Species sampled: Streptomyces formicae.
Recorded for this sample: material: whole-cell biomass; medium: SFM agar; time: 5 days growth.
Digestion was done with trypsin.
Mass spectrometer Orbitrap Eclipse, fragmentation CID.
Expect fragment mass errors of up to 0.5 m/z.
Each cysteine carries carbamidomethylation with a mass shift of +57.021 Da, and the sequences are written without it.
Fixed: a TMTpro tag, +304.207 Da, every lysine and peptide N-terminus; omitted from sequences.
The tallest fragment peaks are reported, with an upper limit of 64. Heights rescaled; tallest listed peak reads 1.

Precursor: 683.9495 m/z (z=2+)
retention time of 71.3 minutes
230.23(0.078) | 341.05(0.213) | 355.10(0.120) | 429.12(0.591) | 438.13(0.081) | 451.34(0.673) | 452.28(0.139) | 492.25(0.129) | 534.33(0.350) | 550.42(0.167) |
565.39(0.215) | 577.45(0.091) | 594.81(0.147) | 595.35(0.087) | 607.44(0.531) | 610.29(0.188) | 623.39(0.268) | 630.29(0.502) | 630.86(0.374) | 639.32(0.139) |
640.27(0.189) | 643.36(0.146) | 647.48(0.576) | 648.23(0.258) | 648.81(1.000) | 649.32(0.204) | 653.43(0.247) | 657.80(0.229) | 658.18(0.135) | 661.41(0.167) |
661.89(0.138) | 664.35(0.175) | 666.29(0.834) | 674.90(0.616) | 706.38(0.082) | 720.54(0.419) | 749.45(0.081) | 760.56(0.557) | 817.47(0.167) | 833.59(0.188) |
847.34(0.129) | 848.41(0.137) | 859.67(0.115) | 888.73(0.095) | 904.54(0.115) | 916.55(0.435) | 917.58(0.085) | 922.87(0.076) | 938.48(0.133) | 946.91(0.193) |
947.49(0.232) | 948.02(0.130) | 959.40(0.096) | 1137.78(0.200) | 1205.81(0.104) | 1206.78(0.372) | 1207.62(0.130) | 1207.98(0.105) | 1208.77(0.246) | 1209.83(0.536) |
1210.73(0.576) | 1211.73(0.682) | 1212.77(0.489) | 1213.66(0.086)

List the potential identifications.
GTALLGVK
Estimated probability: 99%

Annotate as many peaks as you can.
451.34: y1, 674.90: parent-H2O++, 647.48: b4, 760.56: b5, 607.44: y3, 916.55: b7, 720.54: y4, 534.33: b3, 833.59: y5, 550.42: y2, 817.47: b6, 452.28: y1 isotope, 904.54: y6, 917.58: b7 isotope

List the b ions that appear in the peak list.
b3, b4, b5, b6 and b7.

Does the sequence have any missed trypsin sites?
No site was missed.

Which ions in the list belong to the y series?
y1, y2, y3, y4, y5 and y6.